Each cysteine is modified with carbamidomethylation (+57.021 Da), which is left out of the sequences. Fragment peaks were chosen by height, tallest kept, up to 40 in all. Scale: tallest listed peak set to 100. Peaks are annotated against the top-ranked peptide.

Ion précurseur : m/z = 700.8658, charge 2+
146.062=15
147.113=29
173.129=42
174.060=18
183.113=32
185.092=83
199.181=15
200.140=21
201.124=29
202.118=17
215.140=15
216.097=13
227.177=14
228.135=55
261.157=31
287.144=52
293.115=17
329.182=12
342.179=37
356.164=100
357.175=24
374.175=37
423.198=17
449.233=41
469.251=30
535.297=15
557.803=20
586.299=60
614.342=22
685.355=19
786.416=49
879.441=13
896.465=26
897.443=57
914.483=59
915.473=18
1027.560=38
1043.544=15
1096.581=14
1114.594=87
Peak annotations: y1 +K 147.11, y2 +N 261.16, y4 +ST 449.23, y5 +H 586.30, y7 +TV 786.42, y8 +Q 914.48, y9 +I 1027.56, y10 +S 1114.59, y10(2+) 557.80, y11(2+) +I 614.34, b1 +[+42.0106]-M 174.06, b2 +I 287.14, b3 +S 374.18, y8-18 896.47, y8-17 897.44, y10-18 1096.58, b3-18 356.16, b4-18 469.25, a1 146.06, int IS-28 173.13, int IS-18 183.11, int IS 201.12, int TN 216.10, int SIQ 329.18
Assignment: [+42.0106]-MISIQTVHSTNK
How sure: very strong
Precursor error: +2.9 ppm; Share of listed intensity explained: 70%; Measured neutral mass: 1399.717 Da

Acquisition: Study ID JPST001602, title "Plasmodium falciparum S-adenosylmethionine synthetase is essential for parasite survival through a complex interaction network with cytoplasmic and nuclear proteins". Experimental condition: organism: Plasmodium falciparum; strain: NF54; extract: streptavidin pull-down of biotinylated proteins; method: nanoLC-MS/MS Orbitrap Exploris 480 DDA positive mode. The digestion used trypsin. Fragmentation was done with HCD.